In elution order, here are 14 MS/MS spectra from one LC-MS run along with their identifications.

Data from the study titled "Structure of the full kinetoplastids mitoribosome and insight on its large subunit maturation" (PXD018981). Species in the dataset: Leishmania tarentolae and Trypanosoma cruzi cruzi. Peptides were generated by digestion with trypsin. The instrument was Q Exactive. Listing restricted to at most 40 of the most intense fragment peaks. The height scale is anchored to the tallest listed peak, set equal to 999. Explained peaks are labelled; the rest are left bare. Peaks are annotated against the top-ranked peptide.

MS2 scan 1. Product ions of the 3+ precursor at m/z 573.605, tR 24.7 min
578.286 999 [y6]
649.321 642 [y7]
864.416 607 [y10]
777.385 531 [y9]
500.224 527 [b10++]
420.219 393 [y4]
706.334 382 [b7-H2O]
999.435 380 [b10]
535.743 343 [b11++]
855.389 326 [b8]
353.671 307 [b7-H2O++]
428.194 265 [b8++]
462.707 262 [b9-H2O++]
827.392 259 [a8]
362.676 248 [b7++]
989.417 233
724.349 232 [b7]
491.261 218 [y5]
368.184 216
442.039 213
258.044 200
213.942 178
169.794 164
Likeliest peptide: THRNAGSMSGAASASASR (prob. 90%)
Elemental formula: C65H111N27O26S

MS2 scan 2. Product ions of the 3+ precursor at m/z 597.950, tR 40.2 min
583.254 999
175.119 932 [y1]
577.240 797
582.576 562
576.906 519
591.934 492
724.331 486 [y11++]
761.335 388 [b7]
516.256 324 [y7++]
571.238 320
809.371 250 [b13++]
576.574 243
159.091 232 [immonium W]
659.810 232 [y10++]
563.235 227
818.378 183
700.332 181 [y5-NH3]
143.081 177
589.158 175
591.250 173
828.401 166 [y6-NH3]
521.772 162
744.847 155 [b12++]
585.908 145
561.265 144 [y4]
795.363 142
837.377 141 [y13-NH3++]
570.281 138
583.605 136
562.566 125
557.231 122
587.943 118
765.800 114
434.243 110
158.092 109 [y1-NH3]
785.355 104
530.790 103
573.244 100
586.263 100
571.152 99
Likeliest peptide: TSREASEWQREQER (prob. 90%)
Elemental formula: C72H114N26O28

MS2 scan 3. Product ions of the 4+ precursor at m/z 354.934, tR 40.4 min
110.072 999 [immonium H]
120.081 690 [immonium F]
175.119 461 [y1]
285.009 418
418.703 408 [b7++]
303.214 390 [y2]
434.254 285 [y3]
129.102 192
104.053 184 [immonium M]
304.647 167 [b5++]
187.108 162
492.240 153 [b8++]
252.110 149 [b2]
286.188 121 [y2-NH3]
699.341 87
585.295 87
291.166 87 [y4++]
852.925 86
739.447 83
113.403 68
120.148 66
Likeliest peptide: HNAERVEFMKR (prob. 99%)
Elemental formula: C60H97N21O17S

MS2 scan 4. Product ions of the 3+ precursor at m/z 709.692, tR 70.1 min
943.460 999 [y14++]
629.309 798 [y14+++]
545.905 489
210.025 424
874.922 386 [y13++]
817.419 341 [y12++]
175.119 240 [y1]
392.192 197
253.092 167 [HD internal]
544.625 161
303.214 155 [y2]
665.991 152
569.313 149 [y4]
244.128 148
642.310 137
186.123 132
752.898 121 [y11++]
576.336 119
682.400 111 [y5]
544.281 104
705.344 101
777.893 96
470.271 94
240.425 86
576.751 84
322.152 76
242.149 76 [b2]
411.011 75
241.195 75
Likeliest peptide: LQHDEMRQPFYIHEKR (prob. 99%)
Elemental formula: C94H143N29O26S

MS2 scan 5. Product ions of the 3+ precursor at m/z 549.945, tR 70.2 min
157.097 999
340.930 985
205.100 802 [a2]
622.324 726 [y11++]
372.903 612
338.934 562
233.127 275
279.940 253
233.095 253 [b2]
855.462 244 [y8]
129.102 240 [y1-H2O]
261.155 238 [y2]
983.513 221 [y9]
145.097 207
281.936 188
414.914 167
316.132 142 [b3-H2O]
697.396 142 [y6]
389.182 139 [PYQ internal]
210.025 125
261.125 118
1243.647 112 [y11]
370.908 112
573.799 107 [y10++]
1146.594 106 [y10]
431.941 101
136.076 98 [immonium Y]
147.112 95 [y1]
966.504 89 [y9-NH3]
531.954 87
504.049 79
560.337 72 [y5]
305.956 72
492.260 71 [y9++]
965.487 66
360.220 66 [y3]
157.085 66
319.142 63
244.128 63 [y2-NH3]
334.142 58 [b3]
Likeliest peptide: TMTAPYQSAHSLVNK (prob. 99%)
Elemental formula: C71H114N20O23S

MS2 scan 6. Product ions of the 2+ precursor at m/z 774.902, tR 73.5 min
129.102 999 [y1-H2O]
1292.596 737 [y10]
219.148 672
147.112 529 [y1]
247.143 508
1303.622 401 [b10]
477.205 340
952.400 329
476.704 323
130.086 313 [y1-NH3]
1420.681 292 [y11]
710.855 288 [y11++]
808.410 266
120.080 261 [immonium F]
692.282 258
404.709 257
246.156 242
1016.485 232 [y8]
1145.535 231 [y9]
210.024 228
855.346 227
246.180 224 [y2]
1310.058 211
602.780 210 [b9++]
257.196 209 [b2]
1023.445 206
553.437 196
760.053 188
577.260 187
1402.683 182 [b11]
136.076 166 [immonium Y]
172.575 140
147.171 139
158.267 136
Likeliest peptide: KKFEYSYEEVVK (prob. 99%)
Elemental formula: C73H109N15O22

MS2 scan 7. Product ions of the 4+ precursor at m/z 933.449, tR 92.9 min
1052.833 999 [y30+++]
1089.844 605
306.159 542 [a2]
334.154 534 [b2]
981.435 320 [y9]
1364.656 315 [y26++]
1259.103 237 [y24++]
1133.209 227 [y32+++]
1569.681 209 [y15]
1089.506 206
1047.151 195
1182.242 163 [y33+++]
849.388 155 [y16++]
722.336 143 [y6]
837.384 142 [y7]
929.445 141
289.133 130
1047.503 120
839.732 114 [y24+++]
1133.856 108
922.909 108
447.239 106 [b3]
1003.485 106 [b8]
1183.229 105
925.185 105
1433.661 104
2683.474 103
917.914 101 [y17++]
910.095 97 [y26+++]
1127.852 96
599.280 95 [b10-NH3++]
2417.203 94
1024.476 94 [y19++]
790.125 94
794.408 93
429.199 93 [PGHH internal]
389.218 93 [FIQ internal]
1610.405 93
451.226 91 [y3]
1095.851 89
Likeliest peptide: WFIQPGHHPNPTGLTNVHKGSSTQQGSDAAEFER (prob. 90%)
Elemental formula: C163H240N50O52

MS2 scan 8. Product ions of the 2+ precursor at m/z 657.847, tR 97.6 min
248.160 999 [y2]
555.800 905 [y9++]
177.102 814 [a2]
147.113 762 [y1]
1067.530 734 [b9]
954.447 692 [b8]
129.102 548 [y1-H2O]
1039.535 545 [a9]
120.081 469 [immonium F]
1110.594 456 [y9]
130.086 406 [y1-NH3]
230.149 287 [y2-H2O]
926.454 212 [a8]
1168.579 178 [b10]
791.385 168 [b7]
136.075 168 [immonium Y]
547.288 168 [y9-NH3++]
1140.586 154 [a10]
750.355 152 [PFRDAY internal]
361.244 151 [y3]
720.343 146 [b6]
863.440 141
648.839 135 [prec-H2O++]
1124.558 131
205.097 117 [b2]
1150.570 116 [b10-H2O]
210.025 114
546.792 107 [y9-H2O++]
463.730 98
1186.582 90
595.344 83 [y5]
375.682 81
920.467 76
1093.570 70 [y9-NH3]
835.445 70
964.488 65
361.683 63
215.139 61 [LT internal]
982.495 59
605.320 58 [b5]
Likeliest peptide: GFPFRDAYLTK (prob. 99%)
Elemental formula: C63H91N15O16

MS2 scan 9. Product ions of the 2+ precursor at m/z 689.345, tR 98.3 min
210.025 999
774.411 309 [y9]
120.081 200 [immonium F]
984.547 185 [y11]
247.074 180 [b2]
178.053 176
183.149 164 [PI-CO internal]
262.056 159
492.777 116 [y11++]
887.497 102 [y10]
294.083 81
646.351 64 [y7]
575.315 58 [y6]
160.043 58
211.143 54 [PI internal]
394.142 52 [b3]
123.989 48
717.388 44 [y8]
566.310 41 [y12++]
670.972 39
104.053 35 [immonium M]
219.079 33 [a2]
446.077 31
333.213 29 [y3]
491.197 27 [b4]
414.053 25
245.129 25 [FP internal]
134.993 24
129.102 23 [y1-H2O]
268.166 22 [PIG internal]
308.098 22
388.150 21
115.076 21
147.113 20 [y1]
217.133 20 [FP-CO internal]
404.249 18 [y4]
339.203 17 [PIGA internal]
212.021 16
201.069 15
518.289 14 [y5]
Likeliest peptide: MDFPIGAAGNASVK (prob. 99%)
Elemental formula: C60H96N16O19S | Protein match: Uncharacterized protein (C3747_29g1005c, A0A2V2X6F9)

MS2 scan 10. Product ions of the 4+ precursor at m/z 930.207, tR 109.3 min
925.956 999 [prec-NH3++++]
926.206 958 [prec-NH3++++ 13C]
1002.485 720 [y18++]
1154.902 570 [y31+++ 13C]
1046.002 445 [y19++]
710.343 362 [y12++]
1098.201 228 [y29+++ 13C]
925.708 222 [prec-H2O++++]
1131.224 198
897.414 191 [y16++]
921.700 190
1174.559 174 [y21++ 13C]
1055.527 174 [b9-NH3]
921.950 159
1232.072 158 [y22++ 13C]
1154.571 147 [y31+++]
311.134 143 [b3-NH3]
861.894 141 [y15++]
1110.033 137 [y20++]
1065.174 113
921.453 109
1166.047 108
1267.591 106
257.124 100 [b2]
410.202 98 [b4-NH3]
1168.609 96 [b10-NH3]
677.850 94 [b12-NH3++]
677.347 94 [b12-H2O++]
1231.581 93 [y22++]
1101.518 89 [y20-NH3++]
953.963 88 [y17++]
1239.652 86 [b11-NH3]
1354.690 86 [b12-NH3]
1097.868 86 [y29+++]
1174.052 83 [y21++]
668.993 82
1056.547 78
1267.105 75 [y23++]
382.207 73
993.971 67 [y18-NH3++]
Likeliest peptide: QQAVVDRFQIADQQSPLATSDGMGREELAHTYR (prob. 90%)
Elemental formula: C157H249N49O54S

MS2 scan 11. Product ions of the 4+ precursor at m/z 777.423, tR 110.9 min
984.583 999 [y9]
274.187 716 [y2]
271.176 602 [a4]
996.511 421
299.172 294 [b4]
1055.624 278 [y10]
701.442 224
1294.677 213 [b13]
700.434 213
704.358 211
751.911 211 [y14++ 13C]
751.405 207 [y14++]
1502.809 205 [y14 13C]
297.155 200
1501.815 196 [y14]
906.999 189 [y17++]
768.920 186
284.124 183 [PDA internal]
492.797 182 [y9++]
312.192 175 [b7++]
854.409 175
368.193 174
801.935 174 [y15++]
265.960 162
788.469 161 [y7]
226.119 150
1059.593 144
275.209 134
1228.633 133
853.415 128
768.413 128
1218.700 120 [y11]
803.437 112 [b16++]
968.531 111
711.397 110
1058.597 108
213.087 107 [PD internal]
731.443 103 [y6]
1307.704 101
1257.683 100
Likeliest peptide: AAGVPVKHVC(cam)AGFPITPDAYAPVGTKLDVR (prob. 90%)
Elemental formula: C141H224N38O39S

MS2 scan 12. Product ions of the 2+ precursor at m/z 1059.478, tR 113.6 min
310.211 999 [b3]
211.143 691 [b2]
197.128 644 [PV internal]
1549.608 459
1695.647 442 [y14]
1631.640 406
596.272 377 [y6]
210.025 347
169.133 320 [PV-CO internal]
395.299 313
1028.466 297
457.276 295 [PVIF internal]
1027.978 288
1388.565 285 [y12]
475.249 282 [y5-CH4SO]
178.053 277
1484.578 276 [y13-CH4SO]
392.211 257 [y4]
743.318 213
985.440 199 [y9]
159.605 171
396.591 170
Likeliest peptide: IPVIFC(cam)C(cam)ENNQFGM(ox)GTSK (prob. 90%)
Elemental formula: C90H140N24O29S3

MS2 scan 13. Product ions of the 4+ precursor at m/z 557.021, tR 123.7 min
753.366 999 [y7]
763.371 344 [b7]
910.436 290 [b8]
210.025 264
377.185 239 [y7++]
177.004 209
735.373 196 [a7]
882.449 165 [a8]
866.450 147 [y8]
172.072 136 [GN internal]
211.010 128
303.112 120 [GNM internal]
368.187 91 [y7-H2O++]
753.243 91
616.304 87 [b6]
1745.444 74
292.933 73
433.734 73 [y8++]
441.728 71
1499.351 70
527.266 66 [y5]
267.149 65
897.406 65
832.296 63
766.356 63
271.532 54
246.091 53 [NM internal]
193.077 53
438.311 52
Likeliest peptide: SLRDGSFFFGNMLPESHGAR (prob. 90%)
Elemental formula: C98H145N29O29S

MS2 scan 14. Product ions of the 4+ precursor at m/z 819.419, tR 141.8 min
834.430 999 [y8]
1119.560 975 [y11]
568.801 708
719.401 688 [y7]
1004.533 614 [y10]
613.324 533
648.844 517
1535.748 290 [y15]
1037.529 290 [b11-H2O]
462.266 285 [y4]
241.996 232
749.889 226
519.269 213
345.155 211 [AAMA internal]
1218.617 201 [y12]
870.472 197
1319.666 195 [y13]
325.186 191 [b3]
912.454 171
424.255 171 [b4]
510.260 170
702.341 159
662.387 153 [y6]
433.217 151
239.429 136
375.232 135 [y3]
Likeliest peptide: NPLVAEASTATVAAMAAAVTDTVDGLDGSLSSIR (prob. 90%)
Elemental formula: C137H232N38O52S | Protein match: Manganese/iron superoxide dismutase C-terminal domain-containing protein (C3747_356g14, A0A2V2V2M4)